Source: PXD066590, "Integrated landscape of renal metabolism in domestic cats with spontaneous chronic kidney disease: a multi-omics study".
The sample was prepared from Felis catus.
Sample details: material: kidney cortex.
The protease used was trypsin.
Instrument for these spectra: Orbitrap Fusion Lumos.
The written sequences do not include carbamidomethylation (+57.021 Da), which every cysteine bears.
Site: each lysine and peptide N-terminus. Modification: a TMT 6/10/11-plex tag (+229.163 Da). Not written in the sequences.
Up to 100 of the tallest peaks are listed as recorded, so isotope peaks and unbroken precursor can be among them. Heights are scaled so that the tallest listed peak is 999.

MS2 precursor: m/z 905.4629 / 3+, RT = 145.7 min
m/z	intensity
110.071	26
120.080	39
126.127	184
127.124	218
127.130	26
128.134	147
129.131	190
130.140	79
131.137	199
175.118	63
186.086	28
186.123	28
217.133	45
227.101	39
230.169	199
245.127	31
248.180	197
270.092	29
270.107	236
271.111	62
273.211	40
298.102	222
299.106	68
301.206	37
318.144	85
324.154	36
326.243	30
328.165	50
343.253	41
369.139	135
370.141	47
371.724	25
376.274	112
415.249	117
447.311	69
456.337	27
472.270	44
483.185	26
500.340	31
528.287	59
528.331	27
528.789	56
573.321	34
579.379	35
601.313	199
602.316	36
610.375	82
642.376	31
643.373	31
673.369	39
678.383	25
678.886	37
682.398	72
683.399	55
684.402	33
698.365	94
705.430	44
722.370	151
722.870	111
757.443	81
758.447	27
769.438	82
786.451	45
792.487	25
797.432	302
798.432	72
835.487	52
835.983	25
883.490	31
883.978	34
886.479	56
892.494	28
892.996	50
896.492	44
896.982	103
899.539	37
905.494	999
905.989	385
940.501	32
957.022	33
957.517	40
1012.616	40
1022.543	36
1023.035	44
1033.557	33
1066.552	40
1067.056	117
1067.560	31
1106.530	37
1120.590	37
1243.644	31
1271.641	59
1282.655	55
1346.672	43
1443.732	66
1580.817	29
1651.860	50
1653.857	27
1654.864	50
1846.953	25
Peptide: NAGEPVPFTEPPESFEFYAK
How sure: very strong, 99%
Also possible: none close
Modified residues: only the fixed ones
Intensity explained: 41%
Bond coverage: 14 of 19
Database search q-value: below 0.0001
Protein: PROP1-like PPR domain-containing protein (LRPPRC, A0ABI7XU63)
Observed mass: 2713.367 Da
Ions assigned:
immonium F 120.080
tag reporter 126.127
tag reporter 127.124
tag reporter 127.130
tag reporter 128.134
tag reporter 129.131
tag reporter 130.140
tag reporter 131.137
whole tag 230.169
int. EPP 324.154
y1 376.274
b2 415.249
y2 447.311
b3 472.270
a4 573.321
b4 601.313
b4 iso1 602.316
y3 610.375
b5 698.365
y10^2 722.370
y10^2 iso1 722.870
y4 757.443
y4 iso1 758.447
a6 769.438
b6 797.432
b6 iso1 798.432
y5 886.479
y6 1033.557
y7 1120.590
a10 1243.644
b10 1271.641
y9 1346.672
y10 1443.732